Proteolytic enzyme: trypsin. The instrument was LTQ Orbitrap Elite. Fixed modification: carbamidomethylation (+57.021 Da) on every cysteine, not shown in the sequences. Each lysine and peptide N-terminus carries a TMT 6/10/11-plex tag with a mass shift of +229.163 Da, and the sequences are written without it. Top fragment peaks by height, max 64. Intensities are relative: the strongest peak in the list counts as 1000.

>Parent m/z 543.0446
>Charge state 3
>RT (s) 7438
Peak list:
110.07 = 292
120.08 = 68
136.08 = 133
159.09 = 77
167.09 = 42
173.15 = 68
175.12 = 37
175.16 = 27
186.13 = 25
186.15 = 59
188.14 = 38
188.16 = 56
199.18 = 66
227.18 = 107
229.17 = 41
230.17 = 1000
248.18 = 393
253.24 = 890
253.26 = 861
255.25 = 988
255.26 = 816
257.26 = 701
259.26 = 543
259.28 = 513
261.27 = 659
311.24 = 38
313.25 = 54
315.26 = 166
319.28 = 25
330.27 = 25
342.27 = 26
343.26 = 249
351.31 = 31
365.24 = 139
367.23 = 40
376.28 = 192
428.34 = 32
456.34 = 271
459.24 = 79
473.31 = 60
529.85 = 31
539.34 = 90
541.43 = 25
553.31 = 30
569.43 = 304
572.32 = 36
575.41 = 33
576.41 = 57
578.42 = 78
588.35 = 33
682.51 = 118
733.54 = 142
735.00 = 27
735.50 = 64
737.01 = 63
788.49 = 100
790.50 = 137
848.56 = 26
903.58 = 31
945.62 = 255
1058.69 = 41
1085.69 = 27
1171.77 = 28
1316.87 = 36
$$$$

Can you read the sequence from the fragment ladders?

With a charge of 3+, the precursor at m/z 543.0446 amounts to 1626.112 Da as a neutral molecule.

We read the y series from the C-terminus, starting from water plus a proton (19.018):
y1 376.28: +357.26 = K(+229.16)
y2 733.54: +357.26 = K(+229.16)
y3 848.56: +115.02 = D
y4 945.62: +97.06 = P
From the last y ion to the intact peptide (MH+): 681.50 = an open gap

b ions, from the N-terminus, starting at a proton (1.007):
b1 343.26: +342.25 = L/I with the terminal +229.16
b2 456.34: +113.08 = L/I
b3 569.43: +113.09 = L/I
b4 682.51: +113.08 = L/I

The matched sequence, ILLLPDKK, has a theoretical mass of 1626.105 Da. Caveat: nothing in these steps tells L from I.

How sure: firm, 99%
Peak labels: whole tag (230.17), a1 (315.26), b1 (343.26), y1 (376.28), a2 (428.34), b2 (456.34), y4^2 (473.31), y5^2 (529.85), a3 (541.43), b3 (569.43), b4 (682.51), y2 (733.54), y3 (848.56), y4 (945.62)